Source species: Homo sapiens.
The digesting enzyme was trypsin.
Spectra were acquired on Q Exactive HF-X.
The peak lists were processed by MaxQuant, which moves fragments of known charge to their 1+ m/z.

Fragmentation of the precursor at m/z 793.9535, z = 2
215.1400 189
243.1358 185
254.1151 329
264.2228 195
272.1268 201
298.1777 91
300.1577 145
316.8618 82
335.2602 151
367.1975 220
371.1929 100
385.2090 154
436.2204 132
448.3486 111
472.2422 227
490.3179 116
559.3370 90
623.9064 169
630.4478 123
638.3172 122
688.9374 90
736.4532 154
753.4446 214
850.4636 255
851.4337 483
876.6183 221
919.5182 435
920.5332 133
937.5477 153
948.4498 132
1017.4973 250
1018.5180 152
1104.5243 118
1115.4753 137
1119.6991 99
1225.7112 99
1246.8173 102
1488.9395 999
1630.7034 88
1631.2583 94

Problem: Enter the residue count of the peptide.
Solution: The peptide has 14 residues.

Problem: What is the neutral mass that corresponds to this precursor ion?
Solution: M = (m/z − 1.00728) × 2 = 1585.892 Da.

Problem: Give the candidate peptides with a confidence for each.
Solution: LEGAEINK[+4.0251]S[+79.9663]LLALK[+4.0251] (confidence 99%)

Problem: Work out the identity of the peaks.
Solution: {"264.2228": "y2", "335.2602": "y3", "448.3486": "y4", "243.1358": "b2", "300.1577": "b3", "371.1929": "b4", "630.4478": "y6-H3PO4", "876.6183": "y8-H3PO4", "1246.8173": "y12-H3PO4", "623.9064": "y12-H3PO4^2", "1225.7112": "b12-H3PO4", "215.1400": "a2"}

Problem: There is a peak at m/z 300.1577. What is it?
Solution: The peak at m/z 300.1577 comes from b3, that is, the first 3 residues (LEG), charge 1+.

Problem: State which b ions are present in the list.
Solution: b2, b3 and b4.

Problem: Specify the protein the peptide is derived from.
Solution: Kinesin-like protein KIF2A (KIF2A, O00139), residues 476 to 489; number of other genes with the same peptide: 1.

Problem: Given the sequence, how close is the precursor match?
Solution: The m/z should be 793.9539 in theory, so the error is -0.5 ppm.